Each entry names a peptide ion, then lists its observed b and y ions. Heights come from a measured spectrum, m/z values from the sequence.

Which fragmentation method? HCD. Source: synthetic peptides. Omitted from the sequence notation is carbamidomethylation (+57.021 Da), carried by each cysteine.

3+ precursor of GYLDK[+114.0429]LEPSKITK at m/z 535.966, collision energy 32
<pre>
1157.689   2 y9
933.468   3 b7
915.551   30 y8
804.425   9 b6
802.467   23 y7
693.404   59 y11++
691.341   6 b5
673.424   100 y6
636.862   48 y10++
579.348   21 y9++
576.372   10 y5
489.340   5 y4
458.279   2 y8++
449.203   2 b4
361.245   9 y3
337.216   28 y6++
334.176   6 b3
248.160   17 y2
221.092   34 b2
147.113   10 y1
</pre>

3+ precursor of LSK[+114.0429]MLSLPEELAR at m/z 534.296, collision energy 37
<pre>
1158.619   1 y10
1027.578   2 y9
914.494   4 y8
827.462   2 y7
774.418   7 b6
714.378   100 y6
687.386   5 b5
678.366   2 b11++
617.325   45 y5
574.302   10 b4
488.283   34 y4
443.261   3 b3
359.240   11 y3
357.693   37 y6++
246.156   4 y2
201.123   5 b2
175.119   11 y1
</pre>

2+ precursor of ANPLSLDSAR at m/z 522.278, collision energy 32
<pre>
858.468   49 y8
761.415   27 y7
648.331   100 y6
561.299   16 y5
448.215   16 y4
429.738   71 y8++
333.188   15 y3
283.140   6 b3
186.087   22 b2
175.119   4 y1
</pre>

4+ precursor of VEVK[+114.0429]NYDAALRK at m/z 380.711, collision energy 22
<pre>
950.505   4 y8
836.462   3 y7
673.399   31 y6
646.359   3 y10++
596.825   21 y9++
570.325   5 b4
558.372   49 y5
487.335   48 y4
475.756   56 y8++
474.256   9 y11+++
458.577   2 b11+++
431.242   100 y10+++
424.219   3 b6++
418.735   46 y7++
416.298   34 y3
398.219   12 y9+++
342.687   3 b5++
337.203   49 y6++
328.187   7 b3
303.214   5 y2
285.666   10 b4++
279.690   56 y5++
279.492   5 y7+++
244.171   13 y4++
229.118   77 b2
208.653   2 y3++
147.113   5 y1
</pre>

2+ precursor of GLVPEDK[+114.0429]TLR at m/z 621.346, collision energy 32
<pre>
1071.579   3 y8
972.511   100 y7
954.489   1 b8
875.458   12 y6
746.416   13 y5
631.389   7 y4
536.293   5 y8++
486.759   97 y7++
477.748   2 b8++
389.251   2 y3
288.203   1 y2
270.181   5 b3
175.119   3 y1
171.113   16 b2
</pre>

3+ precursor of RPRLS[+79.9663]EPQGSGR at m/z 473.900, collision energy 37
<pre>
730.348   6 y7
601.305   100 y6
504.252   28 y5
376.194   61 y4
319.172   7 y3
301.156   27 y6++
254.161   4 b2
232.140   5 y2
205.635   2 b3++
175.119   15 y1
</pre>

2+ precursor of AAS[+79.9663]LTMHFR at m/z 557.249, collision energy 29
<pre>
971.417   6 y7
804.419   41 y6
691.334   100 y5
590.287   42 y4
486.212   6 y7++
459.246   36 y3
402.713   10 y6++
346.171   6 y5++
322.187   36 y2
310.080   10 b3
175.119   12 y1
143.081   10 b2
</pre>

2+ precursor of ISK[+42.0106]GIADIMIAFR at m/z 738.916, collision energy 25
<pre>
1363.740   2 y12
1276.708   7 y11
1106.603   93 y10
1084.607   6 b10
1049.581   19 y9
971.523   5 b9
936.497   100 y8
865.460   33 y7
840.483   5 b8
750.433   15 y6
727.398   7 b7
682.374   32 y12++
638.858   67 y11++
637.349   24 y5
612.372   3 b6
541.334   15 b5
506.309   13 y4
428.250   24 b4
393.224   25 y3
371.229   10 b3
322.187   10 y2
201.123   2 b2
175.119   6 y1
</pre>

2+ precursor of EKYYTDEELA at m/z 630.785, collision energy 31
<pre>
1058.431   100 b8
929.389   29 b7
800.346   12 b6
685.319   7 b5
584.271   17 b4
566.264   17 y9++
529.719   6 b8++
465.198   7 b7++
421.208   15 b3
332.182   5 y3
258.145   12 b2
203.139   67 y2
</pre>

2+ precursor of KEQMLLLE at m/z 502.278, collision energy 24
<pre>
856.496   52 b7
743.412   100 b6
630.328   25 b5
618.353   1 y5
517.244   4 b4
487.313   2 y4
428.752   5 b7++
386.203   2 b3
374.229   7 y3
372.210   10 b6++
315.668   4 b5++
261.145   59 y2
258.145   1 b2
148.060   72 y1
</pre>

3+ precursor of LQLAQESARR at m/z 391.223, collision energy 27
<pre>
529.789   32 y9++
489.289   1 y4
465.759   100 y8++
409.217   23 y7++
373.699   4 y6++
309.670   1 y5++
245.148   2 y4++
242.150   12 b2
175.119   4 y1
</pre>